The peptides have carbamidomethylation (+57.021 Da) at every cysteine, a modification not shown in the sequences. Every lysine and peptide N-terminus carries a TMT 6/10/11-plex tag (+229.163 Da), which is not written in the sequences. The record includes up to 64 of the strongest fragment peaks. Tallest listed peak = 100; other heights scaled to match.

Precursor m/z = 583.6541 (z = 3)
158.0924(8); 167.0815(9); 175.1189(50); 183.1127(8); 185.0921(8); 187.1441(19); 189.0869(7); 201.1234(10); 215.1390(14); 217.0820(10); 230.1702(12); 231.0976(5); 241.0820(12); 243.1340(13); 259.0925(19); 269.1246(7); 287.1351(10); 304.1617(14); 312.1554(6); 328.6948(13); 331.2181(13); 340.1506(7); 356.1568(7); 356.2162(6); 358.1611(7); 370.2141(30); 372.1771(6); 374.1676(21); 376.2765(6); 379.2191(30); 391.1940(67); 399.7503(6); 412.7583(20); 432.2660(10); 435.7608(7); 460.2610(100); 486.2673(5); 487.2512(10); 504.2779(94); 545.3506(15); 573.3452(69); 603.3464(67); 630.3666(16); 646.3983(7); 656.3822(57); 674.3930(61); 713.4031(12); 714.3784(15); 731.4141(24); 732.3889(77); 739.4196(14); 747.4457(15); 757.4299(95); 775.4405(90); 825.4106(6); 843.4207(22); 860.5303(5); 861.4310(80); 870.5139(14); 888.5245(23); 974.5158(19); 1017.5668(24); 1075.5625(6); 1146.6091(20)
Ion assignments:
- 175.12: y1 +R
- 304.16: y2 +E
- 391.19: y3 +S
- 504.28: y4 +L
- 603.35: y5 +V
- 732.39: y6 +E
- 861.43: y7 +E
- 974.52: y8 +L
- 1075.56: y9 +T
- 331.22: b1 +T
- 460.26: b2 +E
- 573.35: b3 +L
- 674.39: b4 +T
- 775.44: b5 +T
- 888.52: b6 +L
- 1017.57: b7 +E
- 1146.61: b8 +E
- 158.09: y1-NH3
- 287.14: y2-NH3
- 374.17: y3-NH3
- 486.27: y4-H2O
- 487.25: y4-NH3
- 714.38: y6-H2O
- 843.42: y7-H2O
- 656.38: b4-H2O
- 757.43: b5-H2O
- 870.51: b6-H2O
- 432.27: a2
- 545.35: a3
- 646.40: a4
- 747.45: a5
- 860.53: a6
- 183.11: internal LS-H2O
- 187.14: internal LT-CO
- 189.09: internal SE-CO
- 201.12: internal LS
- 215.14: internal LT
- 217.08: internal SE
- 231.10: internal EE-CO
- 241.08: internal EE-H2O
- 243.13: internal EL
- 259.09: internal EE
- 340.15: internal EEV-H2O
- 358.16: internal EEV
- 372.18: internal LEE
- 230.17: cleaved tag
Assignment: TELTTLEEVLSER - 99%
PTMs: only the fixed ones; Formula: C72[13C]4H130N17[15N]O28; Error: -0.1 ppm; Explained intensity: 85%; Backbone bonds with an ion: 12 of 12; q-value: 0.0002; Residues whose order the peaks leave open: none

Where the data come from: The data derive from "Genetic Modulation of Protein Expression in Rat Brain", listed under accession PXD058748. Material from Rattus norvegicus was analysed. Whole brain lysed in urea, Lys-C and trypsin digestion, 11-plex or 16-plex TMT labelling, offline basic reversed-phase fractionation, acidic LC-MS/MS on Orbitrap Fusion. Sample details: material: whole brain. Enzyme used for proteolysis: trypsin. Peptides were fragmented with HCD and the spectra were recorded on Orbitrap Fusion.